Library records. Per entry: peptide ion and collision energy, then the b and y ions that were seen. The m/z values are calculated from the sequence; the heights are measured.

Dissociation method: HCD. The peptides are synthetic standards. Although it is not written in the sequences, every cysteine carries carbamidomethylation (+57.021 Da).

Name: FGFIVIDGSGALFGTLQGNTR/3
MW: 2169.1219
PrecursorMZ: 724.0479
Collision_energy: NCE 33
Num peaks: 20
175.119 25 y1
205.097 16 b2
276.167 5 y2
352.166 41 b3
390.210 9 y3
447.231 55 y4
465.250 10 b4
564.318 13 b5
575.290 65 y5
677.402 5 b6
688.374 39 y6
789.421 30 y7
846.443 100 y8
993.504 76 b10
993.511 76 y9
1064.541 14 b11
1106.595 15 y10
1177.625 11 b12
1177.632 11 y11
1493.734 5 y15

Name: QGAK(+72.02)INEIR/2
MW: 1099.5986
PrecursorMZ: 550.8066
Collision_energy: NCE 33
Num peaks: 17
175.119 24 y1
186.087 7 b2
257.124 31 b3
288.203 50 y2
417.246 13 y3
422.748 7 y6++
457.241 3 b4
458.267 2 y7++
486.777 1 y8++
531.289 93 y4
570.325 1 b5
644.373 100 y5
813.410 1 b7
844.489 31 y6
915.526 25 y7
926.494 1 b8
972.547 22 y8

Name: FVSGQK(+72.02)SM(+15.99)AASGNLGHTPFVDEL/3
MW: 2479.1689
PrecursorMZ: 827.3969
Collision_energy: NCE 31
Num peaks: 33
132.102 100 y1
247.144 82 b2
261.145 28 y2
334.176 13 b3
376.171 14 y3
391.198 5 b4
475.240 14 y4
477.223 24 b8++
479.237 18 y8++
519.256 17 b5
548.261 16 b10++
621.312 2 y11++
649.822 8 y12++
677.309 10 b13++
719.361 53 y6
719.372 53 b6
764.376 5 y15++
806.404 25 b7
820.409 5 y7
881.409 27 y17++
881.415 27 b17++
953.440 17 b8
981.467 16 y18++
1003.475 9 b19++
1024.477 16 b9
1053.010 2 b20++
1095.514 18 b10
1110.523 11 b21++
1182.546 12 b11
1298.638 4 y12
1353.610 5 b13
1385.670 13 y13
1466.694 5 b14

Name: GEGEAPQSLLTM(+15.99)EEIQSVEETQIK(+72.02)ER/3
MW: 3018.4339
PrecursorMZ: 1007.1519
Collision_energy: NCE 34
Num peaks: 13
175.119 100 y1
187.071 17 b2
244.093 14 b3
304.162 30 y2
504.278 25 y3
617.362 20 y4
745.420 16 y5
846.468 17 y6
975.511 30 y7
1104.553 32 y8
1203.622 16 y9
1290.654 35 y10
1418.712 21 y11